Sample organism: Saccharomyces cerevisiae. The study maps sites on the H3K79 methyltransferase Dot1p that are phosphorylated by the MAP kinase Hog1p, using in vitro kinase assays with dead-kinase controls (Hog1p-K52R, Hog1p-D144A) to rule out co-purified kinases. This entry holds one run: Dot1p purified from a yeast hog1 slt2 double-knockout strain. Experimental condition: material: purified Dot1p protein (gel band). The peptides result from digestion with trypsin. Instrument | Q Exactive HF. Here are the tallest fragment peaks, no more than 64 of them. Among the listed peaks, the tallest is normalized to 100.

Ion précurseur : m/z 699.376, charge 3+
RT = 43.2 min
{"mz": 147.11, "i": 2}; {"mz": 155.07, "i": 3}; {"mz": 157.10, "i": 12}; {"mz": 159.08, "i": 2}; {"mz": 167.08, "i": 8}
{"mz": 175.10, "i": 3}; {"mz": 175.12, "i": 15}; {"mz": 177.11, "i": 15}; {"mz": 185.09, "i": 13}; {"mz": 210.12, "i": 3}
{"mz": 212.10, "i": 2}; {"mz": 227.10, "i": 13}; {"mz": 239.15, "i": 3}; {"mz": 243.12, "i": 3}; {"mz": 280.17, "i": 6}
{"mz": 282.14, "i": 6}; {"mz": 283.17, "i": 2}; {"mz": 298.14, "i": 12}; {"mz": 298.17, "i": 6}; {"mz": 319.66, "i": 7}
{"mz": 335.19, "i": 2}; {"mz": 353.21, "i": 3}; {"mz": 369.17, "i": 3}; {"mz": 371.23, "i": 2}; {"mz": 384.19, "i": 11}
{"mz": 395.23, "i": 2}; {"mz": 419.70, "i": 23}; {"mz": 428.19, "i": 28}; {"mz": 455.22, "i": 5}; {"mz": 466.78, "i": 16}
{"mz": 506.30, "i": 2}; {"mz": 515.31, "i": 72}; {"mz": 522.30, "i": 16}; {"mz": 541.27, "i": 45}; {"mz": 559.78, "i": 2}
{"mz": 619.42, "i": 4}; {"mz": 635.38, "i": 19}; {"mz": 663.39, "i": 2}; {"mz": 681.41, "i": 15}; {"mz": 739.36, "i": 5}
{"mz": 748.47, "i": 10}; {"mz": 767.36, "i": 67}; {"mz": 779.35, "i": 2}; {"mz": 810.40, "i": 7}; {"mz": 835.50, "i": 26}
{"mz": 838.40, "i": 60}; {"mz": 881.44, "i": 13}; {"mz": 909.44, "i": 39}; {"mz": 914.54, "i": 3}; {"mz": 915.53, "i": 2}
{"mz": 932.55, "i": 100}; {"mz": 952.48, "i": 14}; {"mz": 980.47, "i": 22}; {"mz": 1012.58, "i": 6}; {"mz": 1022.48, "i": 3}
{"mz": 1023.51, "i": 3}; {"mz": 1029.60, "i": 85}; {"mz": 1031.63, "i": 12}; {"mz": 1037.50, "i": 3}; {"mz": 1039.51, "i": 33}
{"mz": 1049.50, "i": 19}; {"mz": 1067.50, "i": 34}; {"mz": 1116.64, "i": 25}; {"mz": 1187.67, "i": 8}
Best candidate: (ac)-RNDIPEAAASPPSLLSFLR 85%
Modifications: acetylation on the N-terminus; Chemical formula: C93H150N26O29; Monoisotopic mass: 2095.1062 Da; Explained intensity: 91%; Measured neutral mass: 2095.106 Da
Fragment matches:
y8	932.55
y9	1029.60
y9++	515.31
b6	767.36
b7	838.40
b4	541.27
b8	909.44
b10	1067.50
a10	1039.51
b3	428.19
y7	835.50
y10	1116.64
b7++	419.70
b9	980.47
y5	635.38
b10-H2O	1049.50
y8++	466.78
y4	522.30
y1	175.12
a9	952.48
SP internal	185.09
a8	881.44
PE internal	227.10
SP-CO internal	157.10
PEA internal	298.14
b6++	384.19
y6	748.47
y11	1187.67
SP-H2O internal	167.08
b5++	319.66
a7	810.40
y9-NH3	1012.58
SPP internal	282.14
PSL internal	298.17
PSL-H2O internal	280.17
b8++	455.22
y8-H2O	914.54
PEAA internal	369.17
AS internal	159.08
PPSL internal	395.23
y8-NH3	915.53
y9-H2O++	506.30